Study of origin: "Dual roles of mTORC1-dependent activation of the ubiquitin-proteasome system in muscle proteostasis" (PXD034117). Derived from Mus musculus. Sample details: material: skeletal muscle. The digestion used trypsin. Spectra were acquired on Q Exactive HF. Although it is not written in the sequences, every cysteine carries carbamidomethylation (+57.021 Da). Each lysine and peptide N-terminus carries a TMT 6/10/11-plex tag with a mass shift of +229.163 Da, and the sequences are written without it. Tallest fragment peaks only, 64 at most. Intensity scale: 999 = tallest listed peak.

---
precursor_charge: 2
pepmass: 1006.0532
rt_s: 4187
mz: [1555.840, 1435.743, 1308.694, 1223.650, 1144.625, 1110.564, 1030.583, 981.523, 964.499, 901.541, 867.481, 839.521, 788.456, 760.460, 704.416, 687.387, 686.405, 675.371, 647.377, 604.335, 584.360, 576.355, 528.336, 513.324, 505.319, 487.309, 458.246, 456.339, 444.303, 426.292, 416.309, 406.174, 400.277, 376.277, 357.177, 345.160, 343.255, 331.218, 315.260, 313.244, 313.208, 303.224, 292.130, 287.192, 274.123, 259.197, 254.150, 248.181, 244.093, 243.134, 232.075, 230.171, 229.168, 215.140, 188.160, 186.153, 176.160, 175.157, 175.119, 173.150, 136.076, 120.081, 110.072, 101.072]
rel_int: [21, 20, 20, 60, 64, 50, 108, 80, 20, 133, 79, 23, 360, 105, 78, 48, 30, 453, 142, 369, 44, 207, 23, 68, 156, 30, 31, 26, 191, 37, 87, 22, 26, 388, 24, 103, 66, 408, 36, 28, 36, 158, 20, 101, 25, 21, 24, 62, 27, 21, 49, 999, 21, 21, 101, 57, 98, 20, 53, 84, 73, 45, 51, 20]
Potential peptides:
  TICAILENYQAEK, 0.99
Modifications: only the fixed ones | Molecular formula: C83[13C]8H149N19[15N]2O27S | Monoisotopic mass: 2010.0862 Da | Error: +2.8 ppm | Source protein: Serine--tRNA ligase, cytoplasmic (Sars1, P26638) | Location: 436-448 | Organism: Mus musculus | Order not shown by the fragments: none
Fragment assignments:
mz,ion
376.277,y1 +K
505.319,y2 +E
576.355,y3 +A
704.416,y4 +Q
867.481,y5 +Y
981.523,y6 +N
1110.564,y7 +E
1223.650,y8 +L
331.218,b1 +T
444.303,b2 +I
604.335,b3 +C
675.371,b4 +A
788.456,b5 +I
901.541,b6 +L
1030.583,b7 +E
1144.625,b8 +N
1435.743,b10 +YQ
487.309,y2-H2O
686.405,y4-H2O
687.387,y4-NH3
964.499,y6-NH3
426.292,b2-H2O
303.224,a1
416.309,a2
647.377,a4
760.460,a5
215.140,internal LE-CO
232.075,internal CA
243.134,internal LE
244.093,internal EN
274.123,internal IC
292.130,internal YQ
345.160,internal ICA
357.177,internal LEN
406.174,internal NYQ
458.246,internal ICAI
101.072,immonium Q
136.076,immonium Y
230.171,intact tag